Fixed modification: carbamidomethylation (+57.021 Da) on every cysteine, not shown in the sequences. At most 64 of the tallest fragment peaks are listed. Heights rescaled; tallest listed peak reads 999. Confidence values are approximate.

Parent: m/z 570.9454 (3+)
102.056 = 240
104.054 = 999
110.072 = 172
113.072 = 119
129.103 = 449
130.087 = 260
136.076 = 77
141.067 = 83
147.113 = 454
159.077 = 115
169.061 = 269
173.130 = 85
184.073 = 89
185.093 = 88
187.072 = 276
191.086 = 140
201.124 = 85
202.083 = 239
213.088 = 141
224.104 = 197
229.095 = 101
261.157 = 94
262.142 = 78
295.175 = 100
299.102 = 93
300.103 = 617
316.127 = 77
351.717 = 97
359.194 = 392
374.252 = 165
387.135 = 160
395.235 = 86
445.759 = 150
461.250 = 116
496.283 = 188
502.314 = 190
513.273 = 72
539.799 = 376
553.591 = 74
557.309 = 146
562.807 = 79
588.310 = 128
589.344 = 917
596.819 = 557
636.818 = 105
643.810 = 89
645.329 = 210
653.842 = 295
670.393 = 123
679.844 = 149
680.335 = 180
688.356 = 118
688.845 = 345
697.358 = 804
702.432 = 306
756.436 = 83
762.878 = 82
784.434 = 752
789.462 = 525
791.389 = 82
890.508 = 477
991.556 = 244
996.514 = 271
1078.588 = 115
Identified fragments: 102.056 = a1, 104.054 = M immonium, 129.103 = y1-H2O, 130.087 = y1-NH3, 147.113 = y1, 159.077 = a2, 169.061 = b2-H2O, 173.130 = internal-SI-CO, 184.073 = internal-SN-H2O, 187.072 = b2, 201.124 = internal-SI, 202.083 = internal-SN, 229.095 = internal-NN, 295.175 = y5 2+, 300.103 = b3-H2O, 316.127 = internal-SNN, 351.717 = y6 2+, 374.252 = y3, 387.135 = b4-H2O, 395.235 = y7 2+, 445.759 = y8 2+, 496.283 = y9 2+, 502.314 = y4, 539.799 = y10 2+, 588.310 = y11-NH3 2+, 589.344 = y5, 596.819 = y11 2+, 645.329 = y12-NH3 2+, 653.842 = y12 2+, 688.356 = y13-H2O 2+, 688.845 = y13-NH3 2+, 697.358 = y13 2+, 702.432 = y6, 762.878 = y14 2+, 789.462 = y7, 791.389 = y15 2+, 890.508 = y8, 991.556 = y9, 1078.588 = y10
Ranking:
  EGMSNNSTTSISQARK | firm
Formula: C66H115N23O28S; Explained intensity: 74%; Bond coverage: 14 of 15; Taxon: Homo sapiens; Observed mass: 1709.814 Da

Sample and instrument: The analysed material came from Homo sapiens. The sample: method: Q Exactive, LC-MS/MS. The protease used was trypsin. Fragmentation method: HCD.